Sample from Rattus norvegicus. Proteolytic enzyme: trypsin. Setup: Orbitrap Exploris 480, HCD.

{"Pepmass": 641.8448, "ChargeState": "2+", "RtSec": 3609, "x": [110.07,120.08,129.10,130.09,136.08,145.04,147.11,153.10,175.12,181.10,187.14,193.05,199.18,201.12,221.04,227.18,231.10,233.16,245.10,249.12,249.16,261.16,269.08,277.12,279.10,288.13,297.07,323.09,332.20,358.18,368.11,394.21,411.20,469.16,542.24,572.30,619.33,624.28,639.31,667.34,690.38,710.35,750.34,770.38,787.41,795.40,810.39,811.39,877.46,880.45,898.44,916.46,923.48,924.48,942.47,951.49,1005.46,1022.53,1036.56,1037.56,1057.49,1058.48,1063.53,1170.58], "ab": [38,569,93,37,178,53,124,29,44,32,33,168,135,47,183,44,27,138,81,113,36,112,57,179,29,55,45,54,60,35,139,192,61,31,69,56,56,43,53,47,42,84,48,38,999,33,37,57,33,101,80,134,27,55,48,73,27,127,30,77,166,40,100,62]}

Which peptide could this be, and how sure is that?
IFAAGLASGANYK
Reliability: 0.99

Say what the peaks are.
[(120.08, "F immonium"), (136.08, "Y immonium"), (233.16, "a2"), (1022.53, "y11"), (147.11, "y1"), (261.16, "b2"), (880.45, "y9"), (129.10, "y1-H2O"), (710.35, "y7"), (951.49, "y10"), (332.20, "b3"), (639.31, "y6"), (130.09, "y1-NH3")]

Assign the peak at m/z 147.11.
The signal at m/z 147.11 corresponds to y1, namely the last residue (K), charge 1+.

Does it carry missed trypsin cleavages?
Count: 0.

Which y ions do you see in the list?
y1, y6, y7, y9, y10 and y11.

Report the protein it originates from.
Ras-interacting protein 1 (Rasip1, A0A8L2QHS0), residues 146 to 158 (other genes whose proteins hold it: 1).